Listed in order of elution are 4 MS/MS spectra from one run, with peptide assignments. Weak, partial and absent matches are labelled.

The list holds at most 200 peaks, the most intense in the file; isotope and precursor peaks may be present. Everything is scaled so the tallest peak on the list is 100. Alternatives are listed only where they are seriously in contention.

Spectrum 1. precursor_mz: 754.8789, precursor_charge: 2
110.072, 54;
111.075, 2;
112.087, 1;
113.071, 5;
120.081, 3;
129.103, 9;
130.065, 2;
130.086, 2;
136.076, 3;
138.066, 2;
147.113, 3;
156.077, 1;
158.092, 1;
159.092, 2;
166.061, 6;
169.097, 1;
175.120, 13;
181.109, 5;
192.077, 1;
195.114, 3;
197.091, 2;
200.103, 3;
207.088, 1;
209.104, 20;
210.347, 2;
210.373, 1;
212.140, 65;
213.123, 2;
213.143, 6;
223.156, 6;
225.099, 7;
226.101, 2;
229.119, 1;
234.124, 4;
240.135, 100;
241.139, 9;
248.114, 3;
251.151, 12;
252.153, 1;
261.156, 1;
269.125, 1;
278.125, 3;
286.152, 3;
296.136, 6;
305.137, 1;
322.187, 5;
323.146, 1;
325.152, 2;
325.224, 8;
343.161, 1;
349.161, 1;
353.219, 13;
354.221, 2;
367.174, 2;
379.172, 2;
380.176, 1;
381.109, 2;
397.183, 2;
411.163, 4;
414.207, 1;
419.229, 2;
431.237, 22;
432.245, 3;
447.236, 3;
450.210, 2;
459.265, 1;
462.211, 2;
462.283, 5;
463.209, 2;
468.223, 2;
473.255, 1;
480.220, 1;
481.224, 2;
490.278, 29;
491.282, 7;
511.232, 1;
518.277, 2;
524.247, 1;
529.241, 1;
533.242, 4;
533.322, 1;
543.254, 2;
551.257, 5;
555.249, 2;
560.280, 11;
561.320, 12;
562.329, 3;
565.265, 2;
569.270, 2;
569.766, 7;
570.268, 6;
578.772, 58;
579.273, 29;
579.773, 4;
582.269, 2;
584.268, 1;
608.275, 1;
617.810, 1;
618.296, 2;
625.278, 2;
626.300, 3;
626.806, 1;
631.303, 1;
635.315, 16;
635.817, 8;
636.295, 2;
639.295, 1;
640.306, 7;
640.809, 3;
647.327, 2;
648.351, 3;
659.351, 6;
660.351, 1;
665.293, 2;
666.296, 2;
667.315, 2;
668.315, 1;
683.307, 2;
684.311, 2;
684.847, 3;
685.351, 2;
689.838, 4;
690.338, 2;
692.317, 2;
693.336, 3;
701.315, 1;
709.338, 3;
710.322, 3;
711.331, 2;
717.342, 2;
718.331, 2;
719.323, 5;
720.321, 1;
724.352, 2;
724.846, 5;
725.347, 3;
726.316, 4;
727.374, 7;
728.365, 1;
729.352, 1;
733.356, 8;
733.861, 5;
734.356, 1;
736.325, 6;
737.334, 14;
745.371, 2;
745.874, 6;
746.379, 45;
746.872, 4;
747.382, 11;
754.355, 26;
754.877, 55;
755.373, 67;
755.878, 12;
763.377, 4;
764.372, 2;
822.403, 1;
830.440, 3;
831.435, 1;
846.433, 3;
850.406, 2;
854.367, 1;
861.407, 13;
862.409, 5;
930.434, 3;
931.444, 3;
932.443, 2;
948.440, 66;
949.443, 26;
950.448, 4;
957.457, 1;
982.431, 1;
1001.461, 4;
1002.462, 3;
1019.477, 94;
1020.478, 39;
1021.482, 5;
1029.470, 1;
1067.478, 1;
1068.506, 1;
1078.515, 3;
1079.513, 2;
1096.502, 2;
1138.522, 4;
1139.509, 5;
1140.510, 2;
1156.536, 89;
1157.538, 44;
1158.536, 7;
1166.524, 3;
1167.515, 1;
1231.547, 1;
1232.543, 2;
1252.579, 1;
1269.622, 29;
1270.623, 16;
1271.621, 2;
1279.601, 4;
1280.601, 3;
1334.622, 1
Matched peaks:
- 240.135: b2
- 1019.477: y10
- 1156.536: y11
- 755.373: parent^2+i
- 948.440: y9
- 212.140: a2
- 578.772: y11^2
- 754.877: parent^2
- 110.072: imm H
- 746.379: y7
- 1157.538: y11+i
- 1020.478: y10+i
- 579.273: y11^2+i
- 1269.622: y12
- 490.278: b4
- 949.443: y9+i
- 431.237: y4
- 209.104: int(HA)
- 1270.623: y12+i
- 635.315: y12^2
- 861.407: y8
- 175.120: y1
- 353.219: b3
- 561.320: b5
- 251.151: int(IH)
- 755.878: parent^2+2i
- 747.382: y7+i
- 560.280: y5
- 241.139: b2+i
- 635.817: y12^2+i
- 325.224: a3
- 569.766: y11-H2O^2
- 1158.536: y11+2i
- 491.282: b4+i
- 213.143: a2+i
- 570.268: y11-H2O^2+i
- 296.136: int(HAS)
- 745.874: parent-H2O^2
- 223.156: int(IH-CO)
- 659.351: y6
- 181.109: int(HA-CO)
- 322.187: int(IHA)
- 462.283: a4
- 1021.482: y10+2i
- 862.409: y8+i
- 1139.509: y11-NH3
- 113.071: a1
- 1001.461: y10-H2O
- 763.377: b7
- 1138.522: y11-H2O
- 950.448: y9+2i
- 579.773: y11^2+2i
- 411.163: int(HASD)
- 930.434: y9-H2O
- 278.125: int(HAS-H2O)
- 1078.515: b10
- 648.351: b6
- 931.444: y9-H2O+i
- 1002.462: y10-H2O+i
- 286.152: y2-NH3
- 684.847: y13^2
- 200.103: int(AQ)
- 1271.621: y12+2i
- 111.075: imm H+i
- 354.221: b3+i
- 685.351: y13^2+i
- 1079.513: b10+i
- 1140.510: y11-NH3+i
- 543.254: y5-NH3
- 745.371: b7-H2O
- 850.406: b8
- 932.443: y9-H2O+2i
- 158.092: y1-NH3
- 660.351: y6+i
- 252.153: int(IH)+i
- 414.207: y4-NH3
- 533.322: a5
- 473.255: b4-NH3
- 112.087: imm R-NH3
- 728.365: y7-H2O
- 729.352: y7-NH3
- 229.119: int(VE)
Best hit: [Delta:H(2)C(2)]-NVIHASDSVEGAQR
Chance of being right: 0.85
Other contenders: nothing close
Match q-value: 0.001

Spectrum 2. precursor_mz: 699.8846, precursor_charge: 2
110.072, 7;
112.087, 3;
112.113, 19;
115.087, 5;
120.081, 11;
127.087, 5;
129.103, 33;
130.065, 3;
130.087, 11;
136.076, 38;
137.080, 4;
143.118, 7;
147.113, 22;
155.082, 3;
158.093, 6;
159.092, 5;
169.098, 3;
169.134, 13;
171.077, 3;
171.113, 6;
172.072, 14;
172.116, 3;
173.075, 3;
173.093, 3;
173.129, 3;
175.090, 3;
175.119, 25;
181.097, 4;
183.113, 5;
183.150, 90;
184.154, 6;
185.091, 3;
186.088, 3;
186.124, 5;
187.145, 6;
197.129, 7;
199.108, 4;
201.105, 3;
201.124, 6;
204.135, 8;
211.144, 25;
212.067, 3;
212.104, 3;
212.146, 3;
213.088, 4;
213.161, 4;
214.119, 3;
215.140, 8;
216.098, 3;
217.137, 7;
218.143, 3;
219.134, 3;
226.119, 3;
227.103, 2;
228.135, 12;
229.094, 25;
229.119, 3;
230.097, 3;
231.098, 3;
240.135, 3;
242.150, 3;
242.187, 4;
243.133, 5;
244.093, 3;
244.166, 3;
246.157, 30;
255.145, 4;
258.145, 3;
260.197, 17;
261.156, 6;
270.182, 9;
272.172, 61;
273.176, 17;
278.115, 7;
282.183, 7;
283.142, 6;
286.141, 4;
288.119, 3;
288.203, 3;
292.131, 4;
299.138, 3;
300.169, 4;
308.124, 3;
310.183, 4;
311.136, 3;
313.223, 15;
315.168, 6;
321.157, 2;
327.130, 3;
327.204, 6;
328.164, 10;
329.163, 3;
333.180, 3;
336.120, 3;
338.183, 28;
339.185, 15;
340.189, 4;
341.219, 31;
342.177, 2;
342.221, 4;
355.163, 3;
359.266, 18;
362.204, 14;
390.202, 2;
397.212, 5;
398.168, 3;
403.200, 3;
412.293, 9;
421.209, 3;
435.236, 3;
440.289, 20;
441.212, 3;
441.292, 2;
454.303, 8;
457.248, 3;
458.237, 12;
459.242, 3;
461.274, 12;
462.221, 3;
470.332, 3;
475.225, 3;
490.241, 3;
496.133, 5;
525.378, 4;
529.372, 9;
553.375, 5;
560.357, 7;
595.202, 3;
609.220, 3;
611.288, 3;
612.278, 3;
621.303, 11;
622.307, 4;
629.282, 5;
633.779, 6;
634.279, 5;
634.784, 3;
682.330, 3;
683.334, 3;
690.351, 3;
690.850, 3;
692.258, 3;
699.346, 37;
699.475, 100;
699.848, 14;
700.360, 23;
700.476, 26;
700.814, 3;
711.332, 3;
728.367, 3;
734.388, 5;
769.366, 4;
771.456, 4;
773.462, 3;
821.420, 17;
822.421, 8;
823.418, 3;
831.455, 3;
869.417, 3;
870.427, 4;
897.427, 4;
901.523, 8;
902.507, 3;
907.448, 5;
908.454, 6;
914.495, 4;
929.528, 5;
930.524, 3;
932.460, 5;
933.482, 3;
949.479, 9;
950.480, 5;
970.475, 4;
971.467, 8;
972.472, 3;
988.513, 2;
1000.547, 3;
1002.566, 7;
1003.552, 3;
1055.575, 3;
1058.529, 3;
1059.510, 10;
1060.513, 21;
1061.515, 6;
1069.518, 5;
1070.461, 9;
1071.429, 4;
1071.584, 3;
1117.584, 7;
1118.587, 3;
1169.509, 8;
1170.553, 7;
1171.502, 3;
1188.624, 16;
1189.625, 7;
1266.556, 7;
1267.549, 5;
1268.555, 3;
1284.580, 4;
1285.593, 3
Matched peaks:
- 183.150: a2
- 129.103: y1-H2O
- 211.144: b2
- 147.113: y1
- 821.420: b9-H2O
- 1188.624: y13
- 362.204: y4
- 461.274: y5
- 130.087: y1-NH3
- 822.421: b9-H2O+i
- 204.135: y2
- 282.183: b3
- 1189.625: y13+i
- 1117.584: y12
- 1002.566: y11
- 184.154: a2+i
- 261.156: y3
- 315.168: int(VTGG)
- 186.124: y2-H2O
- 397.212: b4
- 240.135: int(VTG-H2O)
- 1118.587: y12+i
- 212.146: b2+i
- 288.119: int(ADT)
- 258.145: int(VTG)
- 216.098: int(TGG)
- 823.418: b9-H2O+2i
- 342.177: int(GANV)
Best hit: [Delta:H(2)C(2)]-AIADTGANVVVTGGK
Chance of being right: 0.85
Other contenders: nothing close
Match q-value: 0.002

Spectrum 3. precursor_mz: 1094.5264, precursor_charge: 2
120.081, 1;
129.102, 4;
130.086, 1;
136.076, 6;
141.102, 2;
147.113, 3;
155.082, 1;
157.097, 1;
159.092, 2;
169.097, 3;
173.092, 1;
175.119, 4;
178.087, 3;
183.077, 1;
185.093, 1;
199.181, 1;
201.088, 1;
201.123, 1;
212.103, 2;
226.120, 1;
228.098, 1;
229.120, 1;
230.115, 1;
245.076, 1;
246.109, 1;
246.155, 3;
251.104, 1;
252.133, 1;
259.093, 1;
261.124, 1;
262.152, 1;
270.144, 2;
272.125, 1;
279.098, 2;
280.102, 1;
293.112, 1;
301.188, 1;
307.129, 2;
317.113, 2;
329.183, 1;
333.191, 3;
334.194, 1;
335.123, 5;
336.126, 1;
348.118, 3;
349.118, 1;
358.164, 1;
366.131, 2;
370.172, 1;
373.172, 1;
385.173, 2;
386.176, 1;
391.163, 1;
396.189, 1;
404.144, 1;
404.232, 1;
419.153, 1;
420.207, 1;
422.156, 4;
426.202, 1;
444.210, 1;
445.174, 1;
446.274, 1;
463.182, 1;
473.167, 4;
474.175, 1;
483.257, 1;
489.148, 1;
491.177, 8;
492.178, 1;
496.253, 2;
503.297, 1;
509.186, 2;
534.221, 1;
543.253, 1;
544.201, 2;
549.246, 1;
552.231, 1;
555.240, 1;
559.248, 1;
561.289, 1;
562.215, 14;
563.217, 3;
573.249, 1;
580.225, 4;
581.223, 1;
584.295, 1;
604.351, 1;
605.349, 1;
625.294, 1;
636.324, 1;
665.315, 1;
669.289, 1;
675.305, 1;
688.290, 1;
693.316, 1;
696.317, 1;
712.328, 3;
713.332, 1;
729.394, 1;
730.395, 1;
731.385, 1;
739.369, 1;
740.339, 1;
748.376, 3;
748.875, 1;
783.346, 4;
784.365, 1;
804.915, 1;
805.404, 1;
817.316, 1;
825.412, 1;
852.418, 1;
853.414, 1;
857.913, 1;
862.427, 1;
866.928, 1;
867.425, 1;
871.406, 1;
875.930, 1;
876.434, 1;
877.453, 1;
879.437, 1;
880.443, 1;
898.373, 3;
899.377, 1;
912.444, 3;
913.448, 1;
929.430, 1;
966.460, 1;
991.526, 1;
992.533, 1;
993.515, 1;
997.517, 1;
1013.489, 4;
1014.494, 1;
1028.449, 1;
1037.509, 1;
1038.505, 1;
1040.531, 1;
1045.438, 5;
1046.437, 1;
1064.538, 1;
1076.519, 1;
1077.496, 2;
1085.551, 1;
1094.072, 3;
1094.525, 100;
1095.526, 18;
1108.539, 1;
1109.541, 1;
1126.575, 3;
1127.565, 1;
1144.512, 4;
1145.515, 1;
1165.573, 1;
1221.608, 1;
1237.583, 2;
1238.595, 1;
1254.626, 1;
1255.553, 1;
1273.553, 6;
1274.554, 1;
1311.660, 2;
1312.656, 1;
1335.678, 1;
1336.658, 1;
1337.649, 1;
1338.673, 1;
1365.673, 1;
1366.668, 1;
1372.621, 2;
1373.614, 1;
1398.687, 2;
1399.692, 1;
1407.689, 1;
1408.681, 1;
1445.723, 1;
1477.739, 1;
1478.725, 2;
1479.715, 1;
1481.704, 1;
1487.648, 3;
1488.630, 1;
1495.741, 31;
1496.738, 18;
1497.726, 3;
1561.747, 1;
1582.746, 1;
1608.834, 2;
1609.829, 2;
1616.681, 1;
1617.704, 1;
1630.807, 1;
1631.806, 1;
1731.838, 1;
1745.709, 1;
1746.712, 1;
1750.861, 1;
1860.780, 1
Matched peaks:
- 1094.525: parent^2
- 1495.741: y14
- 1496.738: y14+i
- 562.215: b5-H2O
- 491.177: b4-H2O
- 136.076: imm Y
- 1045.438: b10-NH3
- 335.123: b2
- 580.225: b5
- 175.119: y1
- 1013.489: y9
- 422.156: b3
- 748.376: y14^2
- 712.328: y6
- 178.087: a1
- 333.191: y3
- 912.444: y8
- 563.217: b5-H2O+i
- 1126.575: y10
- 1608.834: y15
- 1311.660: y12
- 307.129: a2
- 317.113: b2-H2O
- 496.253: y4
- 509.186: b4
- 1609.829: y15+i
- 1398.687: y13
- 1478.725: y14-NH3
- 825.412: y7
- 370.172: int(PSGQ)
- 492.178: b4-H2O+i
- 748.875: y14^2+i
- 1477.739: y14-H2O
- 1014.494: y9+i
- 404.144: b3-H2O
- 693.316: b6
- 483.257: int(PSGQL)
- 1046.437: b10-NH3+i
- 625.294: y5
- 1312.656: y12+i
- 293.112: int(EY)
- 262.152: y2
- 804.915: y15^2
- 913.448: y8+i
- 228.098: int(SSA-H2O)
- 201.123: int(SL)
- 581.223: b5+i
- 1399.692: y13+i
- 713.332: y6+i
- 665.315: a6
- 185.093: int(PS)
- 1254.626: y11
- 336.126: b2+i
- 552.231: a5
- 334.194: y3+i
- 246.109: int(SSA)
- 739.369: y14-H2O^2
- 675.305: b6-H2O
- 157.097: int(PS-CO)
Best hit: [Acetyl]-YESSALPSGQLTSLSEYASR
Chance of being right: 0.90
Other contenders: nothing close
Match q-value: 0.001

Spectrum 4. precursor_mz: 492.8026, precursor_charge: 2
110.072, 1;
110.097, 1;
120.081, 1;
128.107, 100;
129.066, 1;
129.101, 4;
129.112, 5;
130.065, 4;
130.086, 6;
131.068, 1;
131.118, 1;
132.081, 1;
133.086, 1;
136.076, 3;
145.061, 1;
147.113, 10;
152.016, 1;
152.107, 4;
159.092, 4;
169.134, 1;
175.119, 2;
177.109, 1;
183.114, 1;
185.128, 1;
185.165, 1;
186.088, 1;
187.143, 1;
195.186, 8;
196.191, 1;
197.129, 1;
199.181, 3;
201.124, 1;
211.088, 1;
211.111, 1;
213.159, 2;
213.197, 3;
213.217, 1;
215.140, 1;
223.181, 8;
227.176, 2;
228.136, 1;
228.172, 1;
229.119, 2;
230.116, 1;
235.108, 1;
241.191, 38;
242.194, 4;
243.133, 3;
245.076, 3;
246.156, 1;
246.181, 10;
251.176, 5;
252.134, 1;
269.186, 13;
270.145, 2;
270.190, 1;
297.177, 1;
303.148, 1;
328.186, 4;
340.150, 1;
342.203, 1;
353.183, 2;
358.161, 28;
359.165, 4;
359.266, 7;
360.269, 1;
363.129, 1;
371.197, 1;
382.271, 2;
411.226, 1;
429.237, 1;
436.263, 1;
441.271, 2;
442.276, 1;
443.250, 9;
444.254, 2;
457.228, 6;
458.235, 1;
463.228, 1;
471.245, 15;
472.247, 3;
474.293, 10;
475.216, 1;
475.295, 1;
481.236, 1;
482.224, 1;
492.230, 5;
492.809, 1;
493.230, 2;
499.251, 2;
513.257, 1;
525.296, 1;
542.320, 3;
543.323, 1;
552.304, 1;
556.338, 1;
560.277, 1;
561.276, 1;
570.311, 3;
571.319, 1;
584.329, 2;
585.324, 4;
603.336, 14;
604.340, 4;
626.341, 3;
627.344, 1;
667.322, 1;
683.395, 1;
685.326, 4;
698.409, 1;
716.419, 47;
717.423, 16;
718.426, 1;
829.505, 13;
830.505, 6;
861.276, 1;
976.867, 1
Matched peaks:
- 128.107: a1
- 716.419: y6
- 241.191: a2
- 358.161: int(LED)
- 717.423: y6+i
- 471.245: int(LLED)
- 603.336: y5
- 269.186: b2
- 829.505: y7
- 474.293: y4
- 147.113: y1
- 246.181: y2
- 359.266: y3
- 130.086: y1-NH3
- 830.505: y7+i
- 457.228: int(EDLV)
- 129.112: a1+i
- 251.176: b2-H2O
- 129.101: y1-H2O
- 242.194: a2+i
- 604.340: y5+i
- 359.165: int(LED)+i
- 328.186: int(DLV)
- 585.324: y5-H2O
- 199.181: int(LL-CO)
- 243.133: int(LE)
- 245.076: int(ED)
- 472.247: int(LLED)+i
- 626.341: b5
- 229.119: int(DL)
- 227.176: int(LL)
- 213.159: int(LV)
- 382.271: b3
- 475.295: y4+i
- 360.269: y3+i
- 340.150: int(LED-H2O)
- 458.235: int(EDLV)+i
- 185.165: int(LV-CO)
- 270.190: b2+i
- 201.124: int(DL-CO)
- 215.140: int(LE-CO)
- 718.426: y6+2i
- 698.409: y6-H2O
- 228.172: y2-H2O
- 627.344: b5+i
Best hit: [Acetyl]-LLLEDLVK
Chance of being right: 0.80
Other contenders: nothing close

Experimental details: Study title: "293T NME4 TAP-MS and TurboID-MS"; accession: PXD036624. The sample was prepared from Homo sapiens. Conditions of this sample: strain: HEK293T; material: cells; treatment: bait: NME4. Peptides were produced with trypsin as the protease. Mass spectrometer: Q Exactive HF. Fragmentation method: HCD.